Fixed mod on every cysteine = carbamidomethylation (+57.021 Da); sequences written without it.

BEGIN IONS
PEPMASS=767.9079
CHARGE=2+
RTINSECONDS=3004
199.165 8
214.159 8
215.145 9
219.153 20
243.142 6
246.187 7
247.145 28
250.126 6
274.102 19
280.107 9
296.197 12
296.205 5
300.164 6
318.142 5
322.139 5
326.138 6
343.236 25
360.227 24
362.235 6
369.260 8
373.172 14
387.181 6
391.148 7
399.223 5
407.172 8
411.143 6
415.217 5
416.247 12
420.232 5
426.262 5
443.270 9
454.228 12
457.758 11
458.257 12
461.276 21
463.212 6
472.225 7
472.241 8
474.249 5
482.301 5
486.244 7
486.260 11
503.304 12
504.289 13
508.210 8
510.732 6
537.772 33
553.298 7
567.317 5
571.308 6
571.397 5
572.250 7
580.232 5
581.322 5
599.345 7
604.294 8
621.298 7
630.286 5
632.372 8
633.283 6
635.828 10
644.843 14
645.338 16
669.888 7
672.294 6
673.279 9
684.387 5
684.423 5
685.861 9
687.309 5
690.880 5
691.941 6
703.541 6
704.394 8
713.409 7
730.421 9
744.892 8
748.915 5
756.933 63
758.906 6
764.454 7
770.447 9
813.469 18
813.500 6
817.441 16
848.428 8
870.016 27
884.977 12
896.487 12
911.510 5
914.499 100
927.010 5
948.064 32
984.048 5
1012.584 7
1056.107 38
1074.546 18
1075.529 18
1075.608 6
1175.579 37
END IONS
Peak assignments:
ion	m/z
y7	730.421
y8	817.441
y9	914.499
y9^2+	457.758
y10	1074.546
y10^2+	537.772
y11	1175.579
y12^2+	644.843
b2	247.145
b3	360.227
b4	461.276
b5	621.298
y5-17	486.260
y6-17	599.345
y9-18	896.487
y12-18^2+	635.828
y13-17^2+	685.861
b4-18	443.270
a2	219.153
precursor-18^2+	758.906
internal LTCP	472.225
y9^2+ isotope	458.257
Match: FVLTCPSNLGTGLR [0.80]; or another sequence or form [0.20]
Neutral mass: 1533.801 Da

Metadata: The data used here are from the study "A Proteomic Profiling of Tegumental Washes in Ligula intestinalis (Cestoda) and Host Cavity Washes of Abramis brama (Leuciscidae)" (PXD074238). Protein cleavage by trypsin. Which instrument? timsTOF Pro.